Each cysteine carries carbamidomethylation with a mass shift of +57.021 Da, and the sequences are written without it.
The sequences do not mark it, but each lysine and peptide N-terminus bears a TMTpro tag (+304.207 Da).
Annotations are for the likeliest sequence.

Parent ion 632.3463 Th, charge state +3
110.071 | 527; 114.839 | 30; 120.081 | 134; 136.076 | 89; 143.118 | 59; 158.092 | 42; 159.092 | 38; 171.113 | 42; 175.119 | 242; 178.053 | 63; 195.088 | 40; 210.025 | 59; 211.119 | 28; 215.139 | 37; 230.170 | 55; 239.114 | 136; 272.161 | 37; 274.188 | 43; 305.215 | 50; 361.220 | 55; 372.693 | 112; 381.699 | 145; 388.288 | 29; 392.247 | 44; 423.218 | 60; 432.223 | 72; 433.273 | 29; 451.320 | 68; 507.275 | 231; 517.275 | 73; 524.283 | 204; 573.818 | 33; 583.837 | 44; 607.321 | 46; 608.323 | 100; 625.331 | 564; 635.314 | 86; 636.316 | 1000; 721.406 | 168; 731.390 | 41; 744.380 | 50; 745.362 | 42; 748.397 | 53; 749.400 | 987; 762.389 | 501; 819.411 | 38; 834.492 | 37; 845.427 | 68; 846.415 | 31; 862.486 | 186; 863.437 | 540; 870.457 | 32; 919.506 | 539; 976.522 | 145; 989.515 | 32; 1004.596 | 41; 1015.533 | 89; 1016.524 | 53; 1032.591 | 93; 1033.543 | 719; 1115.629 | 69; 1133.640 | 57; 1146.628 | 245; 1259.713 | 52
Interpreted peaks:
  175.119 y1 +R
  274.188 y2 +V
  361.220 y3 +S
  524.283 y4 +Y
  625.331 y5 +T
  762.389 y6 +H
  381.699 y6++
  863.437 y7 +T
  432.223 y7++
  976.522 y8 +L
  1033.543 y9 +G
  517.275 y9++
  1146.628 y10 +L
  573.818 y10++
  1259.713 y11 +L
  392.247 b1 +S
  507.275 b2 +D
  636.316 b3 +E
  749.400 b4 +L
  862.486 b5 +L
  919.506 b6 +G
  1032.591 b7 +L
  1133.640 b8 +T
  158.092 y1-NH3
  607.321 y5-H2O
  744.380 y6-H2O
  745.362 y6-NH3
  372.693 y6-H2O++
  845.427 y7-H2O
  846.415 y7-NH3
  423.218 y7-H2O++
  1015.533 y9-H2O
  1016.524 y9-NH3
  731.390 b4-H2O
  1115.629 b8-H2O
  608.323 a3
  721.406 a4
  834.492 a5
  1004.596 a7
  143.118 int LG-CO
  171.113 int LG
  211.119 int TH-CO
  215.139 int LT
  239.114 int TH
  272.161 int GLT
  110.071 imm(H)
  136.076 imm(Y)
  305.215 tag ion
Proposed sequence: SDELLGLTHTYSVR
Reliability: 99%
Other possibilities: -
Error: +2.6 ppm | Matched intensity: 91% | Cleavages seen: 13 of 13 | Protein match: Transmembrane 9 superfamily member 1 (Tm9sf1, Q9DBU0) | Residues: 194-207 | Residues the ladder does not order: none

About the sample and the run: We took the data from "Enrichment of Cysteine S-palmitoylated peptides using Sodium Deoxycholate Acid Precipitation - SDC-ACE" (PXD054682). Species listed for the study: Acyrthosiphon pisum and Mus musculus. Sample conditions: material: tissue membrane protein fraction (pooled TMT mix of six tissues); tmt channels: kidney, heart, brain, liver, brown adipose tissue, white adipose tissue (2 replicates each), tissue mixture; extract: SDC-ACE enriched de-palmitoylated peptides; method: TMTpro labelling, high pH RP fractionation, Orbitrap Exploris 480, HCD; fraction: high pH fraction 04. Digest: trypsin. Fragmentation by HCD.